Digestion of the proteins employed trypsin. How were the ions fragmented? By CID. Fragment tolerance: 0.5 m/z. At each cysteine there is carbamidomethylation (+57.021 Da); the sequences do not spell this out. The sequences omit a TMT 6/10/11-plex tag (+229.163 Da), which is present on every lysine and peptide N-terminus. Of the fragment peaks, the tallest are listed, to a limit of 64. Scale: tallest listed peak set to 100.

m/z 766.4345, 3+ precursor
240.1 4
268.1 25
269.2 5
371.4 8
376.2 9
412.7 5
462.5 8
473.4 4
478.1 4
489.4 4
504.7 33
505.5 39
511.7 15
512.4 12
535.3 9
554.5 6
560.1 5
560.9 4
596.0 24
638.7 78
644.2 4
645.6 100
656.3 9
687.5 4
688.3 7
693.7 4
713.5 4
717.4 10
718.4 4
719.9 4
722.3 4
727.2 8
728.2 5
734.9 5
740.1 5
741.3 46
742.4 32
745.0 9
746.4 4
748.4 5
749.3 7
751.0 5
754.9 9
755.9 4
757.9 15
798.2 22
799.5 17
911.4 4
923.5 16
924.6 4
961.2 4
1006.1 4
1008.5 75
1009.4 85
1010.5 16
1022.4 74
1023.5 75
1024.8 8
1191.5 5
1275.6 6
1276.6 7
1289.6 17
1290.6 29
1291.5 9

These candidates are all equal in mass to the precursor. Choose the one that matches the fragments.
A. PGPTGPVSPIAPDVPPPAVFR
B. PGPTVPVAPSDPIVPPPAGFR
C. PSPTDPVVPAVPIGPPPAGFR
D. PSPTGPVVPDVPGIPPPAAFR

Best fit: C

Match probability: 0.99
Interpreted peaks: 504.7 = y10++; 511.7 = b8++; 554.5 = y11++; 596.0 = b10++; 638.7 = y13++; 644.2 = y6; 645.6 = b11++; 688.3 = y14++; 693.7 = b12++; 727.2 = b5; 728.2 = b5 isotope; 741.3 = y7; 798.2 = y8; 911.4 = y9; 1008.5 = y10; 1022.4 = b8; 1275.6 = y13; 1289.6 = b11